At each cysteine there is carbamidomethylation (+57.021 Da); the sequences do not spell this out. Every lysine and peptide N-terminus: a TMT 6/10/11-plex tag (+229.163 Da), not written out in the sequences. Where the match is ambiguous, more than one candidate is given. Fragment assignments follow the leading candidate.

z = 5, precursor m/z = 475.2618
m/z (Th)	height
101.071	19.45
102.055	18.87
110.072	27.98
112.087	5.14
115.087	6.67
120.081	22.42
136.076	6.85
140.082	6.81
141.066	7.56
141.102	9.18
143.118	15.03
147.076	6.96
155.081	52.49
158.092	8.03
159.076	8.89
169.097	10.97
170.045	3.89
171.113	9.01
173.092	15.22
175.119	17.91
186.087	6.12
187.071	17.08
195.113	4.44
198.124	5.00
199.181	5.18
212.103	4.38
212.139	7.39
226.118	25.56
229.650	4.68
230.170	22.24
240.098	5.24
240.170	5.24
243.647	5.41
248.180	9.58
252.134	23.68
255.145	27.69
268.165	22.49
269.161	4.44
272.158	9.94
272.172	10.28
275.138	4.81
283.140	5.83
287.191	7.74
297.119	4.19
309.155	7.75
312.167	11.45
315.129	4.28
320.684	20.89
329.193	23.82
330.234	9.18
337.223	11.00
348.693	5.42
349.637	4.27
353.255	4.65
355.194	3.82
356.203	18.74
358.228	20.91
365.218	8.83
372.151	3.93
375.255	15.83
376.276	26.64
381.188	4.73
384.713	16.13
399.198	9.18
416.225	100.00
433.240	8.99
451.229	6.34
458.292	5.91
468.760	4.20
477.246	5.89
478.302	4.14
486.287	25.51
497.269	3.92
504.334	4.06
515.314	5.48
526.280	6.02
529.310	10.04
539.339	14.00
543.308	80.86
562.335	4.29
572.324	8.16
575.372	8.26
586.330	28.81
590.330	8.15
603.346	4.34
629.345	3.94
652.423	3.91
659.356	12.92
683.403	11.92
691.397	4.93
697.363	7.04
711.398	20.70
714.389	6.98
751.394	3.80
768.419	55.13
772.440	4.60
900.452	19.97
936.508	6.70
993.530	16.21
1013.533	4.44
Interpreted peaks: imm(Q) (101.071); imm(E) (102.055); imm(R-NH3) (112.087); internal PA-CO (141.102); internal GL-CO (143.118); internal GP (155.081); y1-NH3 (158.092); internal GE-CO (159.076); internal PA (169.097); internal GL (171.113); y1 (175.119); internal QG (186.087); internal GE (187.071); internal PP (195.113); internal GPA (226.118); whole tag (230.170); internal GPP (252.134); y2-NH3 (255.145); internal PGL (268.165); y2 (272.172); internal QGP (283.140); b1 (287.191); internal GEQ-H2O (297.119); internal GPPG (309.155); y3-NH3 (312.167); internal GEQ (315.129); y3 (329.193); a2 (330.234); y7-H2O²⁺ (348.693); internal ISGP (355.194); b2 (358.228); internal PPGL (365.218); internal GEQG (372.151); y4-NH3 (399.198); y4 (416.225); internal PAGPAG (451.229); a3 (458.292); internal PAGPPG (477.246); internal PPGLI (478.302); b3 (486.287); a4 (515.314); b4-NH3 (526.280); y5 (529.310); b4 (543.308); y6 (586.330); a6 (683.403); y7-NH3 (697.363); b6 (711.398); y7 (714.389); b7-NH3 (751.394); b7 (768.419); y9 (900.452); b9 (936.508); b10 (993.530); y10 (1013.533)
Best candidate: GAQGPAGPAGPPGLIGEQGISGPR as its M+2 isotope
Probability: 99%
Molecular formula: C100[13C]4H169N30[15N]O32; Calculated monoisotopic mass: 2369.2654 Da; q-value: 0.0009; From protein: Collagen alpha-3(VI) chain (COL6A3, P12111); Protein positions: 2228-2251; Measured neutral mass: 2371.273 Da (M+2 peak)

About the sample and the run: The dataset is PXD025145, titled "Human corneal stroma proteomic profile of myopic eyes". Sample source (organism): Homo sapiens. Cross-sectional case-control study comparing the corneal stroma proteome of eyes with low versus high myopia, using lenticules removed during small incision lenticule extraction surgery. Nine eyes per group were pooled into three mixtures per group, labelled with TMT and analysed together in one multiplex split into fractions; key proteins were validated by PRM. Experimental condition: run type: fraction series; material: corneal stroma tissue (surgical lenticule); clinical group: myopia; tmt channels: low myopia (3 pools) and high myopia (3 pools); fraction: fraction 8. The digestion used trypsin. The peptide ions were fragmented by HCD; the mass spectrometer was Q Exactive.